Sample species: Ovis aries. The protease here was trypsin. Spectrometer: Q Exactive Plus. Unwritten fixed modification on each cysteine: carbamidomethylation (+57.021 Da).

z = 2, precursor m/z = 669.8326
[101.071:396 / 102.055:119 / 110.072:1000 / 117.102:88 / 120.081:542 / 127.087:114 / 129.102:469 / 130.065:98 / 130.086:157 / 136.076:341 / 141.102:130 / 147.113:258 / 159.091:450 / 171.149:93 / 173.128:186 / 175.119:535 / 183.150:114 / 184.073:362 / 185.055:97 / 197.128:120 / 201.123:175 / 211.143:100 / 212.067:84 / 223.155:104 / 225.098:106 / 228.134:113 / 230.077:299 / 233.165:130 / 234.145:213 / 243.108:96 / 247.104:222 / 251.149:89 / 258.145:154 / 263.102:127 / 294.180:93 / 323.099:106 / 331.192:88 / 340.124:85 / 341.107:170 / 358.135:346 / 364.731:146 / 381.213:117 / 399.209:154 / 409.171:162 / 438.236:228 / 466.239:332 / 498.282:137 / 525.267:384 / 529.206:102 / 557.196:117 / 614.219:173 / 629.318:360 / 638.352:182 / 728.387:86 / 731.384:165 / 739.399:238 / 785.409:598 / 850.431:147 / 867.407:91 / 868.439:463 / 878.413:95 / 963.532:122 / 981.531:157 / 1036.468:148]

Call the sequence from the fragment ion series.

Given a precursor m/z of 669.8326 and a charge of 2+, the neutral mass equals 1337.651 Da.

y series | from C-terminus | start H2O + H+ (19.018):
y1 147.113: +128.095 = K
y2 234.145: +87.032 = S
y3 381.213: +147.068 = F
y4 438.236: +57.023 = G
y5 525.267: +87.031 = S
y6 638.352: +113.085 = L/I
y7 739.399: +101.047 = T
y8 868.439: +129.040 = E
y9 981.531: +113.092 = L/I
Delta (MH+ - last y): 357.13 = a stretch of undetermined residues

Start at 1.007 (a proton) and follow the b series from the N-terminus:
b2 230.077: +229.070 = a gap that may be D + N (this step gives no order)
b3 358.135: +128.058 = Q

The steps fix {229.070}QLETLSGFSK, where a mass stands for residues that they leave open. Leu and Ile weigh the same, so both are written L.

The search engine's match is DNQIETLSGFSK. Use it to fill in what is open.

229.070 Da is DN, whose residues add up to 229.070.
Whole peptide: calculated 1337.646 Da, measured 1337.651.

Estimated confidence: 99%
Fragment ions:
101.071,imm Q
102.055,imm E
120.081,imm F
129.102,y1-H2O
130.086,y1-NH3
147.113,y1
212.067,b2-H2O
230.077,b2
234.145,y2
258.145,int(LSG)
340.124,b3-H2O
341.107,b3-NH3
358.135,b3
381.213,y3
438.236,y4
525.267,y5
638.352,y6
739.399,y7
850.431,y8-H2O
868.439,y8
981.531,y9